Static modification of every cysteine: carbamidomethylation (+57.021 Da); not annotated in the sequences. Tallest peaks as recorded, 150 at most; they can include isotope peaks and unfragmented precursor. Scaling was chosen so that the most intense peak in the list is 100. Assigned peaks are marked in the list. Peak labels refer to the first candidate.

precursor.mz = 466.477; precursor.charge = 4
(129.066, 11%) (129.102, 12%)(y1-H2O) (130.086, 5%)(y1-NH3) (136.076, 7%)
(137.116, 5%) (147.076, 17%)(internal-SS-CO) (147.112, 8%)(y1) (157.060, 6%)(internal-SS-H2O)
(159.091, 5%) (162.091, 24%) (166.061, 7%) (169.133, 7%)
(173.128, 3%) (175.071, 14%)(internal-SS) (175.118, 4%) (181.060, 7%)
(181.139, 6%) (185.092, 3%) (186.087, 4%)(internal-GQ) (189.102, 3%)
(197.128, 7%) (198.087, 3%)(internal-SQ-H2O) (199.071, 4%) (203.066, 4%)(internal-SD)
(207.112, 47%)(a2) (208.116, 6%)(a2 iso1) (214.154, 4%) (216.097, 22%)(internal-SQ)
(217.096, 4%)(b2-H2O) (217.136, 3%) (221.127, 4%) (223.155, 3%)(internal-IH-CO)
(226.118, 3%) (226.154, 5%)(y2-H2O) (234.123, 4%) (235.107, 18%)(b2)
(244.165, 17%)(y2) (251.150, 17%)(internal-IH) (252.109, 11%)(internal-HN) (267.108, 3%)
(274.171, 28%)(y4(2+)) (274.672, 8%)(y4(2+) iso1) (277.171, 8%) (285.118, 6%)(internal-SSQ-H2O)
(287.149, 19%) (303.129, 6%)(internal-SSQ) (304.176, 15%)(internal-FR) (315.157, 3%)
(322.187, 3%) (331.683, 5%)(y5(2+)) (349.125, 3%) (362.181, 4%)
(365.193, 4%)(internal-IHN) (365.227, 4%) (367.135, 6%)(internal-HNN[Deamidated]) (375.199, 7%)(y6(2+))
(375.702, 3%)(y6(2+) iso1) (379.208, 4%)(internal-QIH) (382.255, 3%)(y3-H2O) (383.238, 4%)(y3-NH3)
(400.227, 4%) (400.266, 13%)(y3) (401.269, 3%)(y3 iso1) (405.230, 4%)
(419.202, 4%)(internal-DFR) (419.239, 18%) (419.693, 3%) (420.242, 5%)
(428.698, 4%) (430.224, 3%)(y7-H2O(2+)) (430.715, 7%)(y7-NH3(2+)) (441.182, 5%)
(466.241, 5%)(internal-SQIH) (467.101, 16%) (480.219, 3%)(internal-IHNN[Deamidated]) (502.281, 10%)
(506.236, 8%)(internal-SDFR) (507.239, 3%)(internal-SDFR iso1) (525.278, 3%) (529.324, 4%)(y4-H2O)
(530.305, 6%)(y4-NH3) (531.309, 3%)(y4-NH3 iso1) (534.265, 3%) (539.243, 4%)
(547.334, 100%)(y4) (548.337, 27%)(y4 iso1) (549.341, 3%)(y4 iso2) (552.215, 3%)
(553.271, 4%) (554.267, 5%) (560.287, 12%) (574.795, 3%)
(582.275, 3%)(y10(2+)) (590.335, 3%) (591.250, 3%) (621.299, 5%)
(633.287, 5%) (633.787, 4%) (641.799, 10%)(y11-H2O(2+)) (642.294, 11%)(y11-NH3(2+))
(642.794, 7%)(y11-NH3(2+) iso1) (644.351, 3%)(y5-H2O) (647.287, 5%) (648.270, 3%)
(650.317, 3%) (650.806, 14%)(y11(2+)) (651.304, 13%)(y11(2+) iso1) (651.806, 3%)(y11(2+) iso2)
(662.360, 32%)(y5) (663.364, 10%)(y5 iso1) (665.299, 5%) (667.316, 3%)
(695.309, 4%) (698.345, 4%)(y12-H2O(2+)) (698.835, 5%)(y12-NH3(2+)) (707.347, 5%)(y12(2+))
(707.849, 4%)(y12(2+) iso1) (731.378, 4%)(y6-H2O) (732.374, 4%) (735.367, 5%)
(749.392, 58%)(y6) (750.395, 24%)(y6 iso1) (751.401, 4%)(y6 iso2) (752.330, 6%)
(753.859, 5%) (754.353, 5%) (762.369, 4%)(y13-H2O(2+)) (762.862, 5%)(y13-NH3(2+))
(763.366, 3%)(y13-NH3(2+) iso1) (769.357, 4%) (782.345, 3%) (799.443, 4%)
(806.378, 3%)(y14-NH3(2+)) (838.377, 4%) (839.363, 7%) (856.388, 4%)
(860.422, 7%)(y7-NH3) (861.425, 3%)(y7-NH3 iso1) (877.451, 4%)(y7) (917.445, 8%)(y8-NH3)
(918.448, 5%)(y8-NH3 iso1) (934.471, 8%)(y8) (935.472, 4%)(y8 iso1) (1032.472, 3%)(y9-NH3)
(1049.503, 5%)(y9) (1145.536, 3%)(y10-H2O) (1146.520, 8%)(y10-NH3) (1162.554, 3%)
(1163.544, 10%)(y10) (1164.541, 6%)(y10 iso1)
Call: FSSQIHNN[Deamidated]GQSDFRPK
Reliability: 0.98
Mods: deamidation on N8 | Molecular formula: C80H119N25O27 | Explained intensity: 69% | Bonds covered: 13 of 15 | Protein: Lysyl oxidase homolog 2 (LOXL2, Q9Y4K0) | Residues: 599-614

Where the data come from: The sample comes from Homo sapiens. Sample details: strain: MDA-MB-231; material: conditioned medium (secretome); method: SILAC, Q Exactive. Protease: trypsin. Fragmentation = HCD.